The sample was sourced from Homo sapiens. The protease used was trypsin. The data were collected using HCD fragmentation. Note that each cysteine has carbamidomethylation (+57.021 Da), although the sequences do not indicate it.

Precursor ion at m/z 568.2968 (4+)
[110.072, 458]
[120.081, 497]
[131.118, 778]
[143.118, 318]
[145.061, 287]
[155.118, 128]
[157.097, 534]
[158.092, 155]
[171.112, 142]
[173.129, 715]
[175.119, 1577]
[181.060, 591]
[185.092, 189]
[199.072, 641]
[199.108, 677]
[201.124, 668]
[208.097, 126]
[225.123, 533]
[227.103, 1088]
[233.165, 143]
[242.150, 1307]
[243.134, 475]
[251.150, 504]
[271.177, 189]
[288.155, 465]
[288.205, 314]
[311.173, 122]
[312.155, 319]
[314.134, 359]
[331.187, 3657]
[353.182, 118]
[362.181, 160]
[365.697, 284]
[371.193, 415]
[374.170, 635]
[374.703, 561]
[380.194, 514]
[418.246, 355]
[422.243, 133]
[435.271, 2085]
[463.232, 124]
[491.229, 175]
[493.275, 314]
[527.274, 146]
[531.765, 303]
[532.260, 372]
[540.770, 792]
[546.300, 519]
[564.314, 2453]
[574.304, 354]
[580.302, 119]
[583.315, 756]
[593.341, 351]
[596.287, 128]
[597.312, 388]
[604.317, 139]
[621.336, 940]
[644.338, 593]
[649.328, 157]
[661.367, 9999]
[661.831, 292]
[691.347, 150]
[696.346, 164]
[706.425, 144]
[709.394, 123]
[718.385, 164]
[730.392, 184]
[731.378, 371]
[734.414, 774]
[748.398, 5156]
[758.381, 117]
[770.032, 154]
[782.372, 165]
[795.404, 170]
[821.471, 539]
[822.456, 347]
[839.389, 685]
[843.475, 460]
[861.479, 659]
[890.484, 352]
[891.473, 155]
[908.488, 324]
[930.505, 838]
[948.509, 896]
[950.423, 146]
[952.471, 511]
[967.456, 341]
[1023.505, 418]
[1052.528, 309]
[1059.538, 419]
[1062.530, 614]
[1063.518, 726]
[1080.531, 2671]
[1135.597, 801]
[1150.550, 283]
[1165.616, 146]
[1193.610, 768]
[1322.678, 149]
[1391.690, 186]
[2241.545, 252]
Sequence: LQELHLSSN[Deamidated]GLESLSPEFLR
Certainty: very strong
Chemical formula: C100H160N26O34 | Monoisotopic mass: 2269.1590 Da | Explained intensity: 82% | Bond coverage: 16 of 19
Peak labels: 110.072 (imm(H)), 120.081 (imm(F)), 143.118 (int. GL-28), 157.097 (int. SP-28), 158.092 (y1-17), 171.112 (int. GL), 173.129 (int. LS-28), 175.119 (y1), 185.092 (int. SP), 199.108 (int. PE-28), 201.124 (int. LS), 225.123 (b2-17), 227.103 (int. PE), 242.150 (b2), 243.134 (int. EL), 251.150 (int. LH), 271.177 (y2-17), 288.155 (int. LSS), 288.205 (y2), 311.173 (b5^2), 314.134 (int. SPE), 331.187 (y5^2), 353.182 (b3-18), 362.181 (int. ELH-18), 365.697 (y6-18^2), 371.193 (b3), 374.170 (int. PEF), 374.703 (y6^2), 380.194 (int. ELH), 418.246 (y3-17), 422.243 (y7-18^2), 435.271 (y3), 493.275 (int. ELHL), 531.765 (b10-18^2), 532.260 (b10-17^2), 540.770 (b10^2), 546.300 (y4-18), 564.314 (y4), 593.341 (a5), 597.312 (b11^2), 621.336 (b5), 644.338 (y5-17), 661.367 (y5), 661.831 (b12^2), 696.346 (b13-18^2), 706.425 (a6), 730.392 (y6-18), 731.378 (y6-17), 734.414 (b6), 748.398 (y6), 843.475 (y7-18), 861.479 (y7), 908.488 (b8), 930.505 (y8-18), 948.509 (y8), 1023.505 (b9), 1059.538 (y9-18), 1062.530 (b10-18), 1080.531 (b10), 1165.616 (a11), 1193.610 (b11), 1391.690 (b13-18)